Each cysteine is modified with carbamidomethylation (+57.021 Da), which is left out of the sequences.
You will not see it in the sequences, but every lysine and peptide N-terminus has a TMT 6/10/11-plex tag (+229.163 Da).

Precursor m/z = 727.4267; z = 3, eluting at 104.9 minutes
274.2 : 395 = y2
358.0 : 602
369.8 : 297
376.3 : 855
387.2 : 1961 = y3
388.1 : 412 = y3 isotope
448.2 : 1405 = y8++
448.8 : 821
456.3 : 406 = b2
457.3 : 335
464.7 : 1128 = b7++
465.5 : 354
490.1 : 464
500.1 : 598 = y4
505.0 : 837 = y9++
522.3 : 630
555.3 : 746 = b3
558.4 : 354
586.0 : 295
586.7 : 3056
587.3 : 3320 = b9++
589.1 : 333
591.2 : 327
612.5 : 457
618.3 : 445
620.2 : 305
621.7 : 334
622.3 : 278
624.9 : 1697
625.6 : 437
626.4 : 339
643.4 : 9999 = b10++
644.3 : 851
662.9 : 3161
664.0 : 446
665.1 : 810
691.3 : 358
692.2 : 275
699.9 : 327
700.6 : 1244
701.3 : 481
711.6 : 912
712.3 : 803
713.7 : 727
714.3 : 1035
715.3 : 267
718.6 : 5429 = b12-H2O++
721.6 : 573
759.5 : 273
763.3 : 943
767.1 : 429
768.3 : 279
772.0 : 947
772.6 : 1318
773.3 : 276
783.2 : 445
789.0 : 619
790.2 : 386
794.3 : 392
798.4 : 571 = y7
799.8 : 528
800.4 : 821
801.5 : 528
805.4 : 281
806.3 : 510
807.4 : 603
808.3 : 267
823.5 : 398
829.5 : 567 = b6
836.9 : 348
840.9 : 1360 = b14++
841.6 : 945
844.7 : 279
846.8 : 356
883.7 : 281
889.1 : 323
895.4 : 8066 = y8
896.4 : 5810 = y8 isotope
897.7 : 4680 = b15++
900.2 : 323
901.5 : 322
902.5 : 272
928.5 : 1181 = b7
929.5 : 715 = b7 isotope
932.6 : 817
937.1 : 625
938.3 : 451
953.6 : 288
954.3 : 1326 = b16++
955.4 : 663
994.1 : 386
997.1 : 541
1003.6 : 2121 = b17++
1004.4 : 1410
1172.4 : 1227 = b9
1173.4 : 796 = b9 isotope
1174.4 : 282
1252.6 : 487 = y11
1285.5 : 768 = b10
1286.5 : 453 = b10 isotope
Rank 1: ILVGCGVDELPANILLVR [0.99]
Error: -0.9 ppm
Share of listed intensity explained: 56%
Bonds covered: 11 of 17
From protein: E3 ubiquitin-protein ligase SH3RF3 (Sh3rf3, Q8C120)
Neutral mass: 2179.258 Da

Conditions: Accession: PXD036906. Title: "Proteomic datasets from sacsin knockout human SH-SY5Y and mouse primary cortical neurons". Taxon: Mus musculus. The study asks how loss of sacsin, the protein mutated in the inherited cerebellar ataxia ARSACS, causes cellular deficits. Sacsin knockout and wild type human SH-SY5Y cells and mouse primary cortical neurons were profiled by proteome, phosphoproteome, kinome and surfaceome analyses. The single run here is a TMT-multiplexed primary neuron proteome search result that combines both genotypes. Digestion of the proteins employed trypsin. Fragmentation = CID. Fragment tolerance: 0.5 m/z.